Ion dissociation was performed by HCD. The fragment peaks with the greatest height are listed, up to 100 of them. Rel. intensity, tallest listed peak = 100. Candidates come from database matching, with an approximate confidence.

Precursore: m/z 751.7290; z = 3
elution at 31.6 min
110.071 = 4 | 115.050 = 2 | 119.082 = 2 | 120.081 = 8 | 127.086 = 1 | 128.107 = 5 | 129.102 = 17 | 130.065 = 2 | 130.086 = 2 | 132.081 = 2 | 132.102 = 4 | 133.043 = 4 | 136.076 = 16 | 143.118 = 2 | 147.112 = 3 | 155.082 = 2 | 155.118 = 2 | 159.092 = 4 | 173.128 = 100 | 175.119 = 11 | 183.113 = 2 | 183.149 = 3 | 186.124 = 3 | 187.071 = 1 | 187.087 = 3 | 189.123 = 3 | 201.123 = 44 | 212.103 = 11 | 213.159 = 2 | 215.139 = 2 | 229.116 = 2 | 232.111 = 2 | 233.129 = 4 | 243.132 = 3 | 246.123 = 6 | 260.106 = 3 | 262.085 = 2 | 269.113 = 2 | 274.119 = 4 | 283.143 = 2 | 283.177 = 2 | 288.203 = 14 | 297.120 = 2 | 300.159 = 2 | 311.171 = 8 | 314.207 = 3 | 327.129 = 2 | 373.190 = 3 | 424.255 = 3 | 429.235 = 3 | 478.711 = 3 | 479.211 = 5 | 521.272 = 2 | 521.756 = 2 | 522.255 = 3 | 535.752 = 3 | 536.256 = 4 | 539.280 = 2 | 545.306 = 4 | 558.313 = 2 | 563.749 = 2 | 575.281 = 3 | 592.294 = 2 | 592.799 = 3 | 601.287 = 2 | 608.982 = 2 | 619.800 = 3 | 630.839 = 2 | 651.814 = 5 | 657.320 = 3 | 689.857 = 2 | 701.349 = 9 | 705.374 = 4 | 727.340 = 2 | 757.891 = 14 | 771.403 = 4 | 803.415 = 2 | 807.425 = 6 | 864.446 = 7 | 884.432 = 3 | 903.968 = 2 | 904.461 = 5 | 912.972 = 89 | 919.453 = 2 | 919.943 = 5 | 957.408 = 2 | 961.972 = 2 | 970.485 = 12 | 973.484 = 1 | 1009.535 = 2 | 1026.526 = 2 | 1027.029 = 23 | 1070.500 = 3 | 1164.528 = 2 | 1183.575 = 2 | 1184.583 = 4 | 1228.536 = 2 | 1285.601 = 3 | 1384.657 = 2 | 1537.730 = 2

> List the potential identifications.
TVLDPNVLVTC(+57.02)NRPEQEIR
Posterior probability: 0.99

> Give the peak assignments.
133.04 = imm C(cam), 173.13 = a2, 175.12 = y1, 183.11 = b2-H2O, 201.12 = b2, 212.10 = internal PN, 213.16 = internal VL, 215.14 = internal EI-CO, 229.12 = internal LD, 243.13 = internal EI, 262.09 = internal TC(+57.02), 288.20 = y2, 311.17 = internal PNV, 314.21 = b3, 327.13 = internal DPN, 424.26 = internal PNVL, 429.24 = b4, 521.27 = y8++, 545.31 = y4, 601.29 = y9++, 651.81 = y10++, 657.32 = y5-NH3, 701.35 = y11++, 757.89 = y12++, 771.40 = y6, 807.43 = y13++, 864.45 = y14++, 903.97 = y15-H2O++, 904.46 = y15-NH3++, 912.97 = y15++, 961.97 = y16-NH3++, 970.49 = y16++, 1027.03 = y17++, 1285.60 = y10-NH3, 1384.66 = y11-NH3

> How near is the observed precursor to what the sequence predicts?
Theory gives m/z 751.7267; the error is then +3.0 ppm.

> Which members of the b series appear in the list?
b2, b3 and b4.

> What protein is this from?
Ephrin-B1 (EFNB1, P98172), residues 91 to 109.

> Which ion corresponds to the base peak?
Identity of m/z 173.128: a2 - the first 2 residues (TV), charge 1+, minus CO.